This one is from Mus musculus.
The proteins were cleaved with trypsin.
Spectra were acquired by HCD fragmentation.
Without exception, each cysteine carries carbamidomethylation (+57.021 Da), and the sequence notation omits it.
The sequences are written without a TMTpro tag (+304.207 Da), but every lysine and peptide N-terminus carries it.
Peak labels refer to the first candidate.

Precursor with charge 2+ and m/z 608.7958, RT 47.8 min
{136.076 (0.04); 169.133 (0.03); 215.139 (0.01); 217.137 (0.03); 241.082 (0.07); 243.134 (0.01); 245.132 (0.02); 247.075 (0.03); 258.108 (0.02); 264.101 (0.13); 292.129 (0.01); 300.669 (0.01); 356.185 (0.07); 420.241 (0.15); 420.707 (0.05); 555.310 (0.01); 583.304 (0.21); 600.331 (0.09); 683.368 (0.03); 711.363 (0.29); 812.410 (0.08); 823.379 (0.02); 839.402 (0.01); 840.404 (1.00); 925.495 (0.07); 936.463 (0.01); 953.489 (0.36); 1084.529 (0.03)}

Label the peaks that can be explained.
y(2) +MN 264.101; b(1) +D 420.241; b(2) +Y 583.304; b(3) +Q 711.363; b(4) +E 840.404; b(5) +L 953.489; b(6) +M 1084.529; y(2)-NH3 247.075; b(4)-NH3 823.379; b(5)-NH3 936.463; a(2) 555.310; a(3) 683.368; a(4) 812.410; a(5) 925.495; int EL-CO 215.139; int LM-CO 217.137; int EL 243.134; int LM 245.132; int QE 258.108; int YQ 292.129; Y immonium 136.076

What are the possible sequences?
DYQELMN
Est. probability: 99%

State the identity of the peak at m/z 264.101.
The ion y(2) accounts for m/z 264.101: the last 2 residues (MN), charge 1+.

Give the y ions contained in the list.
y2.

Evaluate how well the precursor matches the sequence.
The error is +0.3 ppm relative to the theoretical m/z of 608.7956.

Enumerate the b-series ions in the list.
b1, b2, b3, b4, b5 and b6.